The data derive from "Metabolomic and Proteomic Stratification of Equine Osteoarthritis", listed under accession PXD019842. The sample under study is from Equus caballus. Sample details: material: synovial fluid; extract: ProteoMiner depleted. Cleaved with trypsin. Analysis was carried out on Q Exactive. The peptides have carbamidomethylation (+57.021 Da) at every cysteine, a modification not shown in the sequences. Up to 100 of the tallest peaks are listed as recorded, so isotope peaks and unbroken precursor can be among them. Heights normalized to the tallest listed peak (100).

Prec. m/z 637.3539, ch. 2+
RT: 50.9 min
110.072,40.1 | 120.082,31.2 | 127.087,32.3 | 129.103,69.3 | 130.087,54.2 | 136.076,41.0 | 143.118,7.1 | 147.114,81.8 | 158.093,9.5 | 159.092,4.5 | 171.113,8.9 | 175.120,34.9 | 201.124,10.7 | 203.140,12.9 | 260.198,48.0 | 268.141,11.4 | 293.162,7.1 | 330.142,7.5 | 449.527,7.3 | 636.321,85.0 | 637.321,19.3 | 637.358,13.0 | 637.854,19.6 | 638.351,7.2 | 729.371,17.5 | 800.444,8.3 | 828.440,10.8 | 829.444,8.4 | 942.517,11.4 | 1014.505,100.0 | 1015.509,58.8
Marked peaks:
* 147.11 = y1
* 260.20 = y2
* 268.14 = b2
* 729.37 = b7
* 828.44 = b8
* 1014.51 = b10
* 129.10 = y1-H2O
* 130.09 = y1-NH3
* 800.44 = a8
* 143.12 = int(VA-CO)
* 171.11 = int(VA)
* 120.08 = Imm-F
* 829.44 = b8 isotope
* 1015.51 = b10 isotope
Match: (pyro)-QRIFGGSVADIK - 90%
Calculated mass: 1272.6826 Da
Share of listed intensity explained: 59%
Cleavages seen: 5 of 11
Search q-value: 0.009
Protein match: Complement C1s subcomponent (C1S, A0A9L0SXE9)
Protein positions: 457-468